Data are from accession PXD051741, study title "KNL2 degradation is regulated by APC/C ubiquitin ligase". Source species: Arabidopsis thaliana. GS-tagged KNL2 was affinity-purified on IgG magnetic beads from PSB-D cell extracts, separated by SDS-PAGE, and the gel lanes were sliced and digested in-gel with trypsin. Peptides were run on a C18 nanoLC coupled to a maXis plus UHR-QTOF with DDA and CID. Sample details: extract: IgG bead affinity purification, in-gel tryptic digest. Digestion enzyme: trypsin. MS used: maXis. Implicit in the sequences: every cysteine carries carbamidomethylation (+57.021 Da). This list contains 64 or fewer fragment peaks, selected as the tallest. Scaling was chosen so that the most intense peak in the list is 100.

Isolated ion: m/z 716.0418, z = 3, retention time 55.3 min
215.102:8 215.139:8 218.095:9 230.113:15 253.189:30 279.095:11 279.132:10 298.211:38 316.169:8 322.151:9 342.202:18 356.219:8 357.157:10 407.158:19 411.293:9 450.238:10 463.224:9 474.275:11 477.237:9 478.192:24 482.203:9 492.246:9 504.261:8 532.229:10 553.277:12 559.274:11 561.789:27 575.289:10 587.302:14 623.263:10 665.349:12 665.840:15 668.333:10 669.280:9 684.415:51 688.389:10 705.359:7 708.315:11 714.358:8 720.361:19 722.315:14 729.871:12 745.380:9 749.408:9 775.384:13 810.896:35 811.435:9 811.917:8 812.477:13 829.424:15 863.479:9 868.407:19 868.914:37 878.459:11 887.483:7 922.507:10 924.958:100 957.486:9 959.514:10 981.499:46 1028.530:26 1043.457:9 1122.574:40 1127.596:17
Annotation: y3 +QFR 450.238 | y4 +H 587.302 | y6 +LE 829.424 | y7 +Q 957.486 | y8 +A 1028.530 | y9 +V 1127.596 | y11++ +AM 665.349 | y13++ +YQ 810.896 | y14++ +D 868.407 | y15++ +L 924.958 | y16++ +L 981.499 | b3 +ALL 298.211 | b4 +L 411.293 | y6-H2O 811.435 | y12-H2O++ 720.361 | internal LLD 342.202 | internal DYQA 478.192 | y14++ isotope 868.914
Shortlist:
#1 ALLLDYQAMVAQLEHQFR, 99%
PTMs: none
Molecular formula: C97H152N26O27S
Precursor mass error: -0.2 ppm
Cleavages seen: 11 of 17
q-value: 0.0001